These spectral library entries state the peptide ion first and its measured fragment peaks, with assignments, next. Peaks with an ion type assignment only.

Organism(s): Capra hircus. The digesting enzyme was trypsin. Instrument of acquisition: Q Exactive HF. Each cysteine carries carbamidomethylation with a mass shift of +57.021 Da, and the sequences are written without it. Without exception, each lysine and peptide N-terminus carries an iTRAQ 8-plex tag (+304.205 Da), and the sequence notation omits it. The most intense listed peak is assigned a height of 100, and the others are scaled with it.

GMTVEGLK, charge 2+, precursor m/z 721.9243
104.053 (5) (imm M)
305.209 (26) (cleaved tag)
362.229 (100) (b1)
451.315 (66) (y1)
465.274 (46) (a2)
493.270 (67) (b2)
564.396 (10) (y2)
566.327 (18) (a3)
576.307 (38) (b3-H2O)
594.317 (77) (b3)
621.427 (35) (y3)
665.389 (25) (a4)
675.377 (21) (b4-H2O)
693.388 (38) (b4)
732.448 (7) (y4-H2O)
750.466 (23) (y4)
794.432 (15) (a5)
822.433 (46) (b5)
849.532 (10) (y5)
861.447 (9) (b6-H2O)
879.448 (57) (b6)
950.583 (13) (y6)
964.532 (13) (a7)
974.508 (6) (b7-H2O)
992.532 (24) (b7)
ID confidence: near certain, 99%

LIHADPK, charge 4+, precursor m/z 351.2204
110.071 (100) (imm H)
305.208 (10) (cleaved tag)
334.721 (19) (b3++)
370.240 (4) (b4++)
390.299 (6) (a1)
418.293 (53) (b1)
427.752 (30) (b5++)
451.316 (9) (y1)
503.385 (6) (a2)
531.375 (43) (b2)
548.370 (2) (y2)
854.504 (3) (b5)
ID confidence: near certain, 99%

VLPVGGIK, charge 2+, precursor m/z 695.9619
129.103 (1) (internal VG-CO)
157.097 (3) (internal VG)
169.134 (7) (internal PV-CO)
183.149 (1) (internal LP-CO)
197.129 (3) (internal PV)
211.144 (2) (internal LP)
254.150 (3) (internal PVG)
305.209 (24) (cleaved tag)
310.213 (1) (internal LPV)
311.172 (8) (internal PVGG)
376.282 (17) (a1)
404.277 (100) (b1)
424.256 (5) (internal PVGGI)
437.788 (2) (y6++)
451.315 (25) (y1)
489.367 (8) (a2)
517.361 (35) (b2)
564.404 (4) (y2)
614.415 (2) (b3)
621.421 (6) (y3)
678.441 (20) (y4)
685.487 (2) (a4)
713.489 (4) (b4)
770.498 (2) (b5)
777.514 (6) (y5)
827.530 (7) (b6)
874.561 (33) (y6)
940.612 (2) (b7)
987.651 (10) (y7)
ID confidence: near certain, 99%